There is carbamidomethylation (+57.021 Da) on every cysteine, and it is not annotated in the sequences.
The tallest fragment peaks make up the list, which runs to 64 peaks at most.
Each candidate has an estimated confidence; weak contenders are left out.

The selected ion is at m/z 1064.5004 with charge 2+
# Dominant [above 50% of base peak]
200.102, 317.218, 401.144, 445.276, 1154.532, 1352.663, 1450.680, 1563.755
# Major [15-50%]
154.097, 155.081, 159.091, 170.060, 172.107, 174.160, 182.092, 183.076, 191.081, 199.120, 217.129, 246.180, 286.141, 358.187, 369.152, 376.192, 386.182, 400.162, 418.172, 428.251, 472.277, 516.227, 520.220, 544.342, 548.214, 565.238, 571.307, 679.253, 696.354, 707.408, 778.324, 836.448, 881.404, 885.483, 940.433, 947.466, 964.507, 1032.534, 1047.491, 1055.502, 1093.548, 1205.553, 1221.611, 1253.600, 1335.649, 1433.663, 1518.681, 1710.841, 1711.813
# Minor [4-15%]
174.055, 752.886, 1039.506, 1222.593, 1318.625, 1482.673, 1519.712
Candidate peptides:
1) QAW(+31.99)FIDNQEQEYVQAVK, highly likely
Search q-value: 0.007; Measured neutral mass: 2126.986 Da; Order not shown by the fragments: Q1-A2, V16-K17
Explained peaks:
159.091	immonium W
172.107	a2
182.092	b2-H2O
183.076	b2-NH3
200.102	b2
246.180	y2
317.218	y3
400.162	b3-H2O
401.144	b3-NH3
418.172	b3
428.251	y4-NH3
445.276	y4
544.342	y5
548.214	b4-NH3
565.238	b4
707.408	y6
836.448	y7
964.507	y8
1055.502	precursor-H2O 2+
1093.548	y9
1221.611	y10
1318.625	y11-NH3
1335.649	y11
1433.663	y12-NH3
1450.680	y12
1563.755	y13
1710.841	y14

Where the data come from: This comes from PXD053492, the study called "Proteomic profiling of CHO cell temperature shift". The sample originates from Cricetulus griseus. Protease for the digest: trypsin. The mass spectrometer used was Orbitrap Eclipse, with HCD as the fragmentation method.